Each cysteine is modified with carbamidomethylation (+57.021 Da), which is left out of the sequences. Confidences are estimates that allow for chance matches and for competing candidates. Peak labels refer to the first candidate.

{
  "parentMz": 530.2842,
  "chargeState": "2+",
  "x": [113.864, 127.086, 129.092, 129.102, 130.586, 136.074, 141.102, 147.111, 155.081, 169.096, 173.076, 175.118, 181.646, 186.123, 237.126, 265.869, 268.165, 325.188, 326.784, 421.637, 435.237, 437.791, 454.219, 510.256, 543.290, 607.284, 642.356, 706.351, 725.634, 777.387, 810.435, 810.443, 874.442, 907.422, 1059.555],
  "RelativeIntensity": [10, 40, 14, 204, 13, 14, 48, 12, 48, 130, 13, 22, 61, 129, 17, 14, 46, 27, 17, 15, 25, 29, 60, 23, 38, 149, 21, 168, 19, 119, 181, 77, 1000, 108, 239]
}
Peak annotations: 169.096 b2-NH3 | 175.118 y1 | 186.123 b2 | 268.165 int(PAV) | 325.188 int(PAVG) | 435.237 y3 | 543.290 y5-CH4SO | 607.284 y5 | 642.356 y6-CH4SO | 706.351 y6 | 777.387 y7 | 810.443 y8-CH4SO | 874.442 y8 | 1059.555 p
Assignment: GKPAVGDM(+15.99)LR (99%)
Modified residues: oxidation on M8
Elemental formula: C44H78N14O14S
Calculated monoisotopic mass: 1058.5543 Da
Intensity explained: 69%
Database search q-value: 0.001
Source protein: FMR1-interacting protein NUFIP2 (NUFIP2, Q7Z417)
Protein's organism: Homo sapiens
Stretches of unproven order: G1-K2, G6-D7, M8-L9

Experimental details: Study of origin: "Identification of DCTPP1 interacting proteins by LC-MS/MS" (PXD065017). The sample derives from Homo sapiens. Sample details: strain: HTR-8/SVneo; material: cell lysate; treatment: anti-HA immunoprecipitation; extract: anti-HA immunoprecipitate, in-gel tryptic digest. The peptides result from digestion with trypsin. Measured on Orbitrap Eclipse. Where isotope peaks gave a fragment's charge, it was converted to its singly charged m/z.